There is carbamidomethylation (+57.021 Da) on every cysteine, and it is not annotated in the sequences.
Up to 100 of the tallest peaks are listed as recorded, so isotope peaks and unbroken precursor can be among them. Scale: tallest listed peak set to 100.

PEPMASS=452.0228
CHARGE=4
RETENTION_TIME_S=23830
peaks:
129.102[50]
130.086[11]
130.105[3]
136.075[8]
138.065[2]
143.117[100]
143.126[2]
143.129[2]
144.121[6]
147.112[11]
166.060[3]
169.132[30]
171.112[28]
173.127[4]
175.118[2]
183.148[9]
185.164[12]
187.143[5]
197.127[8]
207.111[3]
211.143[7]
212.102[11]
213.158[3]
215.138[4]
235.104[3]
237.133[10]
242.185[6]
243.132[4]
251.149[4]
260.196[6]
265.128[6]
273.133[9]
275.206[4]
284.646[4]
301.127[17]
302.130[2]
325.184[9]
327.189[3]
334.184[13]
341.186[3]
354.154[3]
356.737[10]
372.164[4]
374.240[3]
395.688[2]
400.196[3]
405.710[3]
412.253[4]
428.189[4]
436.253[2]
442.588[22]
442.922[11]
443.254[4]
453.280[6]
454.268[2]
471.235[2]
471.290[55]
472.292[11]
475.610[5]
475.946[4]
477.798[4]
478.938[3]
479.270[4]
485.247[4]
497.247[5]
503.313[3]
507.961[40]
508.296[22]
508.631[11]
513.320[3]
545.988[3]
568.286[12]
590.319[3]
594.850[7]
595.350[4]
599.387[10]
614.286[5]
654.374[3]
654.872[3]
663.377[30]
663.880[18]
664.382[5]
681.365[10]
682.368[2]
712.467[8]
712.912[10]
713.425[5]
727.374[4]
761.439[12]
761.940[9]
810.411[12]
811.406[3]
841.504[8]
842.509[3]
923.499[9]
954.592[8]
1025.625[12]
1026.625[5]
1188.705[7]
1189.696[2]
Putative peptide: AVIPVHYALEIKPNLK
Posterior probability: 99%
Alternative assignments: n/a
Modified residues: none | Formula: C86H141N21O21 | Theoretical neutral mass: 1804.0611 Da | Explained intensity: 87% | Protein match: Aminopeptidase (TRIADDRAFT_22803, B3RRX5) | Protein positions: 15-30 | Precursor neutral mass: 1804.062 Da | Stretches of unproven order: A1-V2
Interpreted peaks: 147.11 -> y1 | 260.20 -> y2 | 374.24 -> y3 | 471.29 -> y4 | 599.39 -> y5 | 712.47 -> y6 | 356.74 -> y6^2 | 841.50 -> y7 | 954.59 -> y8 | 477.80 -> y8^2 | 1025.63 -> y9 | 513.32 -> y9^2 | 594.85 -> y10^2 | 663.38 -> y11^2 | 442.59 -> y11^3 | 712.91 -> y12^2 | 475.61 -> y12^3 | 761.44 -> y13^2 | 507.96 -> y13^3 | 171.11 -> b2 | 129.10 -> y1-H2O | 130.09 -> y1-NH3 | 242.19 -> y2-H2O | 453.28 -> y4-H2O | 412.25 -> y7-H2O^2 | 654.37 -> y11-H2O^2 | 654.87 -> y11-NH3^2 | 143.12 -> a2 | 169.13 -> int. PV-CO | 183.15 -> int. IP-CO | 185.16 -> int. VI-CO | 197.13 -> int. PV | 207.11 -> int. YA-CO | 211.14 -> int. IP | 212.10 -> int. PN | 213.16 -> int. VI | 215.14 -> int. LE-CO | 235.10 -> int. YA | 237.13 -> int. VH | 243.13 -> int. LE | 273.13 -> int. HY-CO | 301.13 -> int. HY | 325.18 -> int. PNL | 334.18 -> int. PVH | 372.16 -> int. HYA | 400.20 -> int. VHY | 471.24 -> int. VHYA | 485.25 -> int. HYAL | 497.25 -> int. PVHY | 568.29 -> int. PVHYA | 681.37 -> int. PVHYAL | 136.08 -> imm. Y | 130.11 -> y1-H2O+i | 144.12 -> a2+i | 302.13 -> int. HY+i | 442.92 -> y11^3+i | 443.25 -> y11^3+2i | 472.29 -> y4+i | 475.95 -> y12^3+i | 508.30 -> y13^3+i | 508.63 -> y13^3+2i | 595.35 -> y10^2+i | 663.88 -> y11^2+i | 664.38 -> y11^2+2i | 682.37 -> int. PVHYAL+i | 761.94 -> y13^2+i | 842.51 -> y7+i | 1026.63 -> y9+i

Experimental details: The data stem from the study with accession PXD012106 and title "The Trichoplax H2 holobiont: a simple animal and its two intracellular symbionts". The material is from Trichoplax sp. H2. The enzyme used for digestion was trypsin. Instrument: Q Exactive (fragmentation by HCD).